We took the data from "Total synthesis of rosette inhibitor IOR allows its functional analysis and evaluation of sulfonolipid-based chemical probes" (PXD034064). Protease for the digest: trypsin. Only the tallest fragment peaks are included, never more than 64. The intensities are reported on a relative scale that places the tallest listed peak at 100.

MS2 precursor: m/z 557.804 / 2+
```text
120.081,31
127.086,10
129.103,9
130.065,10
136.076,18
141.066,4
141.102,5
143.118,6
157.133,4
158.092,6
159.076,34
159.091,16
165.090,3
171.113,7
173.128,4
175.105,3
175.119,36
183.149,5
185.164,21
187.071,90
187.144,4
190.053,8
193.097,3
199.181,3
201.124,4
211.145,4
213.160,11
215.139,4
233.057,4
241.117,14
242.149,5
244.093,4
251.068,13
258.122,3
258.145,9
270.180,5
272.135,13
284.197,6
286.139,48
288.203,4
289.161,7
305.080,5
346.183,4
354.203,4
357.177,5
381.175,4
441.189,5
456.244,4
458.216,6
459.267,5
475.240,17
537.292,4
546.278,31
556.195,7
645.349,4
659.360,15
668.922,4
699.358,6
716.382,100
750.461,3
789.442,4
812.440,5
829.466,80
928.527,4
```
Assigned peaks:
175.119,y1
289.161,y2
475.240,y3
546.278,y4
659.360,y5
716.382,y6
829.466,y7
928.527,y8
187.071,b2
286.139,b3
456.244,b5
158.092,y1-NH3
272.135,y2-NH3
458.216,y3-NH3
699.358,y6-NH3
812.440,y7-NH3
159.076,a2
258.145,a3
143.118,internal AV-CO
171.113,internal AV
185.164,internal VL-CO
213.160,internal VL
242.149,internal GLA
258.122,internal AW
270.180,internal VLG
284.197,internal AVL
159.091,immonium W
Ranked matches:
1. DAVLGLAWNR	99%
Theoretical neutral mass: 1113.5931 Da
Intensity explained: 72%
Bond coverage: 8 of 9
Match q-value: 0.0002
Taxon: Salpingoeca rosetta
Measured neutral mass: 1113.593 Da
Residues the ladder does not order: D1-A2